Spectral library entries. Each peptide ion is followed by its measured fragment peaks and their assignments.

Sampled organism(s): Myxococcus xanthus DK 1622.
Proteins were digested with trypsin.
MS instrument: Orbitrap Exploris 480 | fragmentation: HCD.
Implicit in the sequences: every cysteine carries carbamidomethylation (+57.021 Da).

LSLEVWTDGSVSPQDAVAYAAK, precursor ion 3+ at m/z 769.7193
257.128 7
258.111 10
272.168 7
284.196 9
289.187 8 y3
296.197 18 b3-H2O
300.156 8
300.888 6
313.150 6 SPQ internal
318.180 7
324.190 7
330.166 6 SLE internal
341.144 14 PQD internal
341.217 12
353.219 9
367.235 9
411.225 7
428.175 6 SPQD internal
429.234 13 SLEV internal
438.272 9
443.253 19 b4
452.249 9 y4
456.209 23
493.235 8
517.270 100 y10++
523.285 21 y5
524.311 7 b5-H2O
539.248 16
542.320 20 b5
555.283 15
556.308 7
557.257 8
560.785 29 y11++
584.270 23
589.305 7
615.315 7
622.357 7 y6
628.826 8
632.316 10
633.297 7
634.330 9
635.320 8
638.317 20
640.322 9
643.367 7
650.360 7
651.353 15
652.334 27
653.320 10
656.329 18
670.347 28
677.850 7
685.372 8
693.388 24 y7
716.362 7
721.799 8
725.386 12
732.388 9
735.762 10
741.421 34
745.387 8
747.860 8
751.397 42
753.310 14
756.393 9
760.382 24
764.092 25
808.422 37 y8
812.915 8
815.433 11
816.431 17
820.942 18
833.410 8
866.415 19
867.431 8
885.467 19
919.473 9
927.496 19
928.516 14
929.486 9
935.007 30
936.488 15 y9
965.477 24
968.507 10
984.551 14
1033.531 74 y10
1041.077 22
1054.100 25
1055.559 23
1070.520 14 b10-H2O
1071.509 14
1099.625 11
1120.561 41 y11
1170.616 13
1255.672 16
Confidence: 0.99

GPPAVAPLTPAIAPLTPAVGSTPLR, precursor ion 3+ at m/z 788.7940
252.135 3 b3
266.150 4 PPA internal
268.167 9 PAV internal
268.201 2
270.145 3 TPA internal
282.181 8 APL internal
284.196 4
288.203 2 y2
294.181 6 PLT-H2O internal
295.180 3
312.192 30 PLT internal
316.151 2
323.170 7 b4
325.188 3 PAVG internal
329.194 2
353.219 6 PAIA internal
365.219 7 y7++
383.230 10 APLT internal
385.258 3 y3
394.201 2
394.251 2
422.241 15 b5
436.258 4 PPAVA internal
442.257 3
449.261 28 y9++
451.267 2
465.283 3 a6
480.281 4 PLTPA internal
486.781 4
490.779 2 y10-H2O++
491.282 3 y10-H2O++ M+1
493.277 28 b6
499.785 8 y10++
500.293 5
519.291 2
543.316 3
544.285 3
551.322 2
563.987 3
565.368 2
573.337 4 y5
578.841 6
593.370 6 PLTPAI internal
595.852 6 y12-H2O++
596.337 9 y12-NH3++
604.855 18 y12++
617.365 3
630.359 26 y6
640.368 5 y13++
640.878 3
646.394 2
650.394 2
657.364 4
664.401 16
703.416 5 b8
704.358 6
716.436 2
729.426 14 y7
735.444 4
747.441 2
760.755 2
771.418 2
774.457 3
780.390 2
781.462 2
786.459 3 b9-H2O
800.461 8 y8
803.478 2
804.462 19 b9
845.477 6
875.499 2
893.997 8
897.515 100 y9
927.545 2 y19-H2O++
930.513 2
931.545 3
954.553 3
972.555 25 b11
976.589 2
998.563 20 y10
1000.584 3
1008.046 6
1008.533 2
1064.592 2
1085.635 14 b12
1111.650 5 y11
1138.661 2 b13-H2O
1139.662 3 b13-H2O M+1
1156.674 36 b13
1179.639 3
1190.702 4 y12-H2O
1192.625 2
1193.655 2
1208.700 52 y12
1210.685 8
1279.737 8 y13
1366.808 3 b15
1392.786 2
1467.865 5 b16
1560.922 3 y16
Confidence: 0.98

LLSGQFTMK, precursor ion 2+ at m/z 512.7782
273.120 3 SGQ internal
278.152 4 y2
314.207 1 b3
379.201 7 y3
420.184 1 SGQF internal
447.231 2 y8-H2O++
461.228 3
487.195 1
503.225 4
503.771 3 parent-H2O++
521.238 3
526.270 7 y4
541.243 1
561.318 1
634.264 3
637.304 1 y5-NH3
652.273 2
654.330 1 y5
711.349 10 y6
780.371 4 y7-H2O
781.356 2 y7-NH3
794.415 2
795.419 5
798.381 100 y7
808.370 2
893.456 3 y8-H2O
908.498 2
911.464 15 y8
Confidence: 0.99